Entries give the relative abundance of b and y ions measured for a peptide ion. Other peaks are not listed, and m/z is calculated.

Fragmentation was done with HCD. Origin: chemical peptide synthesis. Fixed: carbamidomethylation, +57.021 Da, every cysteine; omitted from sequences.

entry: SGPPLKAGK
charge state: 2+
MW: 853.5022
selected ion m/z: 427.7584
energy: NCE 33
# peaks
145.061[8%] b2
147.113[7%] y1
204.134[5%] y2
242.114[4%] b3
275.171[13%] y3
307.205[17%] y6(2+)
339.166[1%] b4
355.732[63%] y7(2+)
384.242[8%] y8(2+)
403.266[13%] y4
452.250[1%] b5
516.350[10%] y5
613.403[100%] y6
708.404[1%] b8
710.456[16%] y7
767.477[1%] y8
END

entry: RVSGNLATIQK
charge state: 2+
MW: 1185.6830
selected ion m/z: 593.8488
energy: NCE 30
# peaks
147.113[38%] y1
275.171[59%] y2
314.182[10%] b6(2+)
349.701[13%] b7(2+)
388.255[17%] y3
400.230[44%] b4
489.303[12%] y4
514.273[8%] b5
627.357[21%] b6
698.394[47%] b7
799.442[70%] b8
912.526[100%] b9
1040.585[60%] b10
END

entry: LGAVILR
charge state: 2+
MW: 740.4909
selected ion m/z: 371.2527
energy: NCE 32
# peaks
171.113[36%] b2
175.119[32%] y1
242.150[11%] b3
288.203[11%] y2
341.218[8%] b4
401.287[28%] y3
454.302[1%] b5
500.355[22%] y4
571.393[31%] y5
628.414[100%] y6
END

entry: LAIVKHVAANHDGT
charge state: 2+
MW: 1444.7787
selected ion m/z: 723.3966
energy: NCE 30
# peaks
120.066[3%] y1
185.128[46%] b2
298.213[100%] b3
397.281[25%] b4
429.173[33%] y4
461.212[14%] y9(2+)
509.314[2%] b10(2+)
525.260[20%] y10(2+)
525.376[5%] b5
543.216[15%] y5
574.794[24%] y11(2+)
577.843[36%] b11(2+)
614.253[21%] y6
631.336[31%] y12(2+)
635.357[89%] b12(2+)
662.435[8%] b6
663.867[31%] b13(2+)
666.855[18%] y13(2+)
685.290[52%] y7
761.503[32%] b7
784.358[33%] y8
832.540[18%] b8
903.577[13%] b9
921.417[88%] y9
1017.620[19%] b10
1049.512[33%] y10
1148.581[15%] y11
1261.665[5%] y12
END

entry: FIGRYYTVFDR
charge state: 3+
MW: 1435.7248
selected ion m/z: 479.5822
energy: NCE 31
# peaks
175.119[17%] y1
261.160[3%] b2
290.146[3%] y2
437.214[17%] y3
536.283[8%] y4
588.793[100%] y9(2+)
637.330[9%] y5
645.336[32%] y10(2+)
800.394[3%] y6
901.457[2%] b7
963.457[1%] y7
END

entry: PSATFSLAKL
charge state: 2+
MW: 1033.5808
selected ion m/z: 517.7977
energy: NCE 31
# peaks
132.102[10%] y1
185.092[41%] b2
256.129[21%] b3
260.197[60%] y2
331.234[29%] y3
357.177[26%] b4
444.318[10%] y4
504.245[11%] b5
531.350[18%] y5
591.277[15%] b6
704.361[8%] b7
775.398[14%] b8
779.466[32%] y7
850.503[47%] y8
937.535[100%] y9
END

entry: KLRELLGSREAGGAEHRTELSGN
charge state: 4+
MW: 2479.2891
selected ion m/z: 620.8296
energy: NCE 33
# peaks
133.061[100%] y1
190.082[33%] y2
277.114[12%] y3
377.253[1%] b6(2+)
390.198[2%] y4
398.287[1%] b3
456.597[1%] b13(3+)
457.228[3%] y8(2+)
480.276[1%] b14(3+)
523.290[1%] b15(3+)
527.330[4%] b4
557.268[1%] y10(2+)
568.976[3%] b16(3+)
591.851[1%] b10(2+)
627.370[1%] b11(2+)
654.692[3%] b18(3+)
655.881[1%] b12(2+)
684.391[5%] b13(2+)
697.707[67%] b19(3+)
719.910[9%] b14(2+)
735.401[38%] b20(3+)
764.412[35%] b21(3+)
776.390[3%] y7
783.419[69%] b22(3+)
784.431[44%] b15(2+)
913.449[1%] y8
END

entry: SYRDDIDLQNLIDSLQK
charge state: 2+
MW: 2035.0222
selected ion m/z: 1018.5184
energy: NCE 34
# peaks
147.113[18%] y1
251.103[3%] b2
275.171[29%] y2
388.255[14%] y3
407.204[7%] b3
475.287[43%] y4
489.730[8%] b8(2+)
522.231[11%] b4
553.759[15%] b9(2+)
590.314[35%] y5
610.781[46%] b10(2+)
637.258[42%] b5
667.323[38%] b11(2+)
703.398[14%] y6
750.342[22%] b6
816.483[8%] y7
865.369[100%] b7
930.525[7%] y8
978.453[31%] b8
1058.584[3%] y9
1106.511[38%] b9
1171.668[12%] y10
1220.554[50%] b10
1333.638[35%] b11
1446.722[17%] b12
1561.749[54%] b13
1761.865[8%] b15
END

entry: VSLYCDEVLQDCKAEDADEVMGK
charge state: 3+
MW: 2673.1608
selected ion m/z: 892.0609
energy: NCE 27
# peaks
147.113[4%] y1
187.108[20%] b2
204.134[12%] y2
300.192[14%] b3
335.175[11%] y3
434.243[5%] y4
463.255[6%] b4
563.286[9%] y5
676.795[20%] y12(2+)
678.313[4%] y6
734.308[12%] y13(2+)
738.313[6%] b6
749.350[8%] y7
798.337[20%] y14(2+)
854.879[28%] y15(2+)
864.377[8%] y8
867.355[5%] b7
904.414[20%] y16(2+)
968.935[17%] y17(2+)
993.419[9%] y9
1026.448[35%] y18(2+)
1064.456[8%] y10
1106.464[100%] y19(2+)
1187.995[85%] y20(2+)
1192.551[4%] y11
1244.537[18%] y21(2+)
1288.053[23%] y22(2+)
1352.582[4%] y12
1467.609[4%] y13
END

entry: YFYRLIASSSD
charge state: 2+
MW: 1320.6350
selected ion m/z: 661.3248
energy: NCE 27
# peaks
134.045[14%] y1
221.077[100%] y2
308.109[37%] y3
311.139[17%] b2
372.197[3%] b5(2+)
395.141[21%] y4
428.739[8%] b6(2+)
464.258[9%] b7(2+)
466.178[27%] y5
507.774[6%] b8(2+)
579.262[6%] y6
630.303[14%] b4
692.346[25%] y7
743.388[18%] b5
848.447[10%] y8
856.472[95%] b6
927.509[91%] b7
1011.511[42%] y9
1014.541[47%] b8
1101.573[54%] b9
1158.579[6%] y10
1188.605[11%] b10
END

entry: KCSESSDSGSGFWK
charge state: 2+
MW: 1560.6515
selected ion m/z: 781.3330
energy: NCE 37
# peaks
147.113[61%] y1
289.133[41%] b2
333.192[100%] y2
376.165[9%] b3
480.261[22%] y3
505.208[9%] b4
537.282[37%] y4
592.240[7%] b5
624.314[22%] y5
679.272[6%] b6
681.336[26%] y6
768.367[50%] y7
794.299[19%] b7
883.394[15%] y8
970.427[20%] y9
1057.458[30%] y10
1082.406[20%] b11
1186.501[19%] y11
1229.474[17%] b12
1273.533[41%] y12
1415.553[7%] b13
1433.564[20%] y13
END

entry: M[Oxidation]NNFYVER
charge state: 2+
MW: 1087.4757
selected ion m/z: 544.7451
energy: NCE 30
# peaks
175.119[36%] y1
262.086[44%] b2
304.162[45%] y2
357.184[1%] y5(2+)
376.129[20%] b3
403.230[73%] y3
523.197[12%] b4
566.293[100%] y4
686.260[2%] b5
713.362[94%] y5
827.405[73%] y6
941.448[33%] y7
END